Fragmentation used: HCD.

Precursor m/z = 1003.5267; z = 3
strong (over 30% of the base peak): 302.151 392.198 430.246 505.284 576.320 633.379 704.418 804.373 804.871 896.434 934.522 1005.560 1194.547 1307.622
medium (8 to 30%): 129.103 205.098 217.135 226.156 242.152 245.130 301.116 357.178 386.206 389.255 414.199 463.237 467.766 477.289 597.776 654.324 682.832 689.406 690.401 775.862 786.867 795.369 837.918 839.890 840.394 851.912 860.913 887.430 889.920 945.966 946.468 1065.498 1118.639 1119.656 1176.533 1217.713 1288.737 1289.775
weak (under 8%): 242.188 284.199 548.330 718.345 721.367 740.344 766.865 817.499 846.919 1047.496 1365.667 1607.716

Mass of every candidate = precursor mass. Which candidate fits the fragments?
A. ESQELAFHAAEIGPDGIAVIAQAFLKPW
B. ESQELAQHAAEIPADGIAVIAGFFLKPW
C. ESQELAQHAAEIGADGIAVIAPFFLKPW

Answer: C

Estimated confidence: very strong, 98%
Annotated peaks:
302.151: y2+
633.379: int PFFLK
392.198: int PFF
804.871: b16++ 13C
804.373: b16++
934.522: y7+
430.246: y3+
505.284: int PFFL
1005.560: y8+
1194.547: b11+
1307.622: b12+
896.434: b18++
860.913: b17++
245.130: int PF
1118.639: y9+
690.401: y5+
1288.737: y11+
1065.498: b10+
597.776: b11++
467.766: y7++
1217.713: y10+
795.369: b16-H2O++
217.135: int PF-CO
775.862: b15++
357.178: int IGAD
851.912: b17-H2O++
887.430: b18-H2O++
682.832: b13++
654.324: b12++
463.237: int APFF
301.116: int GADG
946.468: b19++ 13C
389.255: int FLK
1176.533: b11-H2O+
242.152: int IGA
226.156: int KP
945.966: b19++
205.098: y1+
718.345: b14++
766.865: b15-H2O++
1047.496: b10-H2O+
284.199: int IAV
242.188: int LK